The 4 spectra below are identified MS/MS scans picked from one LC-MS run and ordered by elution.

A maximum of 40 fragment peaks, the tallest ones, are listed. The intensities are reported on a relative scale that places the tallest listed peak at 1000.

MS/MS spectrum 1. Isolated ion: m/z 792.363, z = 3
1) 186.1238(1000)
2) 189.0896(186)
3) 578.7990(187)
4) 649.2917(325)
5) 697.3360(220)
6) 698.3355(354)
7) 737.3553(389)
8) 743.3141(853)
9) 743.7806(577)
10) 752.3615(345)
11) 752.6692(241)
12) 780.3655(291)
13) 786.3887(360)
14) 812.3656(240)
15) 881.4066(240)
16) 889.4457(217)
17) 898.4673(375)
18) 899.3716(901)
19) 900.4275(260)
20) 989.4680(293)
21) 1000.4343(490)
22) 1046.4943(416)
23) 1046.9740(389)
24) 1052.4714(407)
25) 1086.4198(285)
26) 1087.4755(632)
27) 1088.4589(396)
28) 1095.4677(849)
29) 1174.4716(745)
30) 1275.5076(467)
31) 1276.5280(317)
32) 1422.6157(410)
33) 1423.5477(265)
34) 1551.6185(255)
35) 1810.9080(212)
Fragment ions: 649.2917 (y6), 812.3656 (y7 +Y), 899.3716 (y8 +S), 1000.4343 (y9 +T), 1087.4755 (y10 +S), 1422.6157 (y13 +FTS), 1095.4677 (y20^2), 186.1238 (b2 +GK), 189.0896 (y2-H2O)
Match: GKSSSYSKQFTSSTSYNRGDST (good, 90%)
Matched intensity: 35%
Bonds covered: 7 of 21
From protein: Fibrinogen alpha chain (FGA, P02671)
Residues: 574-595

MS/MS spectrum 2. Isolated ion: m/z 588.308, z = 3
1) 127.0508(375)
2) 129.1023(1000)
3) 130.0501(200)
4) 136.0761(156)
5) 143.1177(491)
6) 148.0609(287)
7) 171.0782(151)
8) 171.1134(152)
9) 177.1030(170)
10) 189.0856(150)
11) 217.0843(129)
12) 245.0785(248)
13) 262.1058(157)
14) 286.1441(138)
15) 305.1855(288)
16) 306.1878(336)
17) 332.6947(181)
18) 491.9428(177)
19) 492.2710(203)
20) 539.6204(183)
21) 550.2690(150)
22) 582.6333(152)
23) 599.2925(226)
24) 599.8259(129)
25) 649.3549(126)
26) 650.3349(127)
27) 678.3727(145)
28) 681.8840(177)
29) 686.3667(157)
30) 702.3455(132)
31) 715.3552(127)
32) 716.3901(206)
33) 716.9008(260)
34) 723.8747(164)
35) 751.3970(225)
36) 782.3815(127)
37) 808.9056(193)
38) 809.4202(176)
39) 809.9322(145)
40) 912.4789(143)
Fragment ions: 148.0609 (y1 +E), 262.1058 (y2 +N), 171.1134 (b2 +GI), 912.4789 (b8), 599.8259 (b11^2 +KSA), 649.3549 (b12^2 +V), 751.3970 (b14^2 +GF), 130.0501 (y1-H2O), 245.0785 (y2-NH3), 723.8747 (y13-H2O^2), 143.1177 (a2), 582.6333 (precursor-NH3^3)
Match: GIQKDRVDKSAVGFNE (good, 90%)
Matched intensity: 29%
Bonds covered: 6 of 15
From protein: Hematopoietic lineage cell-specific protein (HCLS1, P14317)
Residues: 199-214

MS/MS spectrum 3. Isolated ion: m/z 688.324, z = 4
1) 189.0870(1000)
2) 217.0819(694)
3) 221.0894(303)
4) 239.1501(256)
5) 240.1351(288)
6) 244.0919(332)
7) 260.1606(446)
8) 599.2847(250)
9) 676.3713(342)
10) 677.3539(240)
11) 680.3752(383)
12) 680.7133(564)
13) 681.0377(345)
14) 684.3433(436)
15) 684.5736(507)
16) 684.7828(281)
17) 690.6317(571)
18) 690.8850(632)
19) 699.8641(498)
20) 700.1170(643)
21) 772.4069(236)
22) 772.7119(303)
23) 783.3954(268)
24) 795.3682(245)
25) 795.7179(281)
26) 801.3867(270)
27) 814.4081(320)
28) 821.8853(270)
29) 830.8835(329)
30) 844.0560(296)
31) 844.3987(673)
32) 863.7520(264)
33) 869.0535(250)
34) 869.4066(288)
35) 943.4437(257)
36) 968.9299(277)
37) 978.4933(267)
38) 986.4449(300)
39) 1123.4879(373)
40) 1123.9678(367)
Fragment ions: 221.0894 (y2 +MA), 599.2847 (y5 +SYK), 814.4081 (y7 +SK), 943.4437 (y8 +E), 1123.4879 (y20^2), 830.8835 (b15^2), 968.9299 (b17^2 +FE), 844.0560 (b22^3), 795.3682 (y14-NH3^2), 239.1501 (b2-H2O), 240.1351 (b2-NH3), 821.8853 (b15-H2O^2)
Match: KQFTSSTSYNRGDSTFESKSYKMA (good, 90%)
Matched intensity: 23%
Bonds covered: 6 of 23
From protein: Fibrinogen alpha chain (FGA, P02671)
Residues: 581-604

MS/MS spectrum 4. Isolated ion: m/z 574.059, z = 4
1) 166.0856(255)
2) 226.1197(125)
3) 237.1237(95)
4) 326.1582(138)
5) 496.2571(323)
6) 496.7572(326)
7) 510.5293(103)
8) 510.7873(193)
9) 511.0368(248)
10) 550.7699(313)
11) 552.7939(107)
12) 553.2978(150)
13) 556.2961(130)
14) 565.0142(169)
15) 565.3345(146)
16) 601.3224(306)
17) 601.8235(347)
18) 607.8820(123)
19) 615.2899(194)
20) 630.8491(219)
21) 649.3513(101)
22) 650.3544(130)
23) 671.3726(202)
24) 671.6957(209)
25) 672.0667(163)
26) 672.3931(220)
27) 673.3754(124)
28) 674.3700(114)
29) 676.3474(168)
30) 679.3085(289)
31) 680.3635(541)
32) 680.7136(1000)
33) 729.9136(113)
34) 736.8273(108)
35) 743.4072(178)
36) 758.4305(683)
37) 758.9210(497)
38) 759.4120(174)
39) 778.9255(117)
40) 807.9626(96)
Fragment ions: 607.8820 (y11^2), 672.3931 (y12^2 +E), 729.9136 (y13^2 +D), 758.4305 (y14^2 +G), 807.9626 (y15^2 +V), 679.3085 (b6)
Match: GQKDSYVGDEAQSKRGILTLK (good, 90%)
Matched intensity: 16%
Bonds covered: 5 of 20

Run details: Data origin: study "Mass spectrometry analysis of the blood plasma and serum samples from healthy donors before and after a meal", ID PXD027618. The biological material was derived from Homo sapiens. Sample conditions: material: blood serum; clinical group: healthy; extract: endogenous peptides (below 10 kDa ultrafiltrate, C18 desalted). No enzymatic digestion preceded the measurement of these peptides. Mass spectrometer: Q Exactive HF.